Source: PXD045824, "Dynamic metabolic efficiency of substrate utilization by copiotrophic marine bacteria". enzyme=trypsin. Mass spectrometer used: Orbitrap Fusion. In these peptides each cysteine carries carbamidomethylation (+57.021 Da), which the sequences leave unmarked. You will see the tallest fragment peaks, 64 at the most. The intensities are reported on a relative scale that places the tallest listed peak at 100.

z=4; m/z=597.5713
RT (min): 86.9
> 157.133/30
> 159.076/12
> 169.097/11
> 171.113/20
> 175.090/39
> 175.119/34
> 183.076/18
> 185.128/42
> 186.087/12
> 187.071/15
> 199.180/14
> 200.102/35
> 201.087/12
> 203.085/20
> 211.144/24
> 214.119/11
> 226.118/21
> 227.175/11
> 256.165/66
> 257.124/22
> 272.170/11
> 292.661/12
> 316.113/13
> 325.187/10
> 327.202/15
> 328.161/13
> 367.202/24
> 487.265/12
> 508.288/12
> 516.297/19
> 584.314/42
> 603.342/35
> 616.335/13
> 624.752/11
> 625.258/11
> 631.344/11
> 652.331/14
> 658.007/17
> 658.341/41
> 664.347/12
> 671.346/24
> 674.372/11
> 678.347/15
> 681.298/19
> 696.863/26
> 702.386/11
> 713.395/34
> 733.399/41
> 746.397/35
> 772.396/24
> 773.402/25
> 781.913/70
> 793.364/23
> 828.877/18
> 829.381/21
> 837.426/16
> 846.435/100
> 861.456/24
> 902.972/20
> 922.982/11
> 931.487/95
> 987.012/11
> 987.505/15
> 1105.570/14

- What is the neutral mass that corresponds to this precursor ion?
  The neutral mass is 2386.256 Da, from (m/z − 1.00728) × 4.

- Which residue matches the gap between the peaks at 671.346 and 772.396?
  They sit 101.050 apart, and that matches threonine (T) (residue mass 101.048).

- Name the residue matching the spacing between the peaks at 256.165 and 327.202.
  For a gap of 71.037, the match is alanine (A), with residue mass 71.037.

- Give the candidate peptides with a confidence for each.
  AALAAQGIEAVMRPVHTSPPQSR
Estimated probability: 0.98
Close rivals: nothing close

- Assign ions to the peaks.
    175.12 y1
  487.27 y4
  584.31 y5
  292.66 y5++
  671.35 y6
  772.40 y7
  1105.57 y10
  631.34 y11++
  696.86 y12++
  746.40 y13++
  781.91 y14++
  846.44 y15++
  902.97 y16++
  931.49 y17++
  256.17 b3
  327.20 b4
  773.40 y14-NH3++
  837.43 y15-H2O++
  922.98 y17-NH3++
  987.01 y18-NH3++
  508.29 b6-H2O
  157.13 int. AL-CO
  171.11 int. GI
  183.08 int. EA-H2O
  185.13 int. AL
  186.09 int. QG
  200.10 int. AQ
  201.09 int. EA
  226.12 int. PQ
  257.12 int. AQG
  328.16 int. AAQG
  987.51 y18-NH3++ M+1

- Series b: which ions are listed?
  b3 and b4.

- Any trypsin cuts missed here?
  No.

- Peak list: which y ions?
  y1, y4, y5, y6, y7, y10, y11, y12, y13, y14, y15, y16 and y17.

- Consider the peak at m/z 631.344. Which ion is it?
  Peak at m/z 631.344, assigned y11++: the last 11 residues (RPVHTSPPQSR), charge 2+.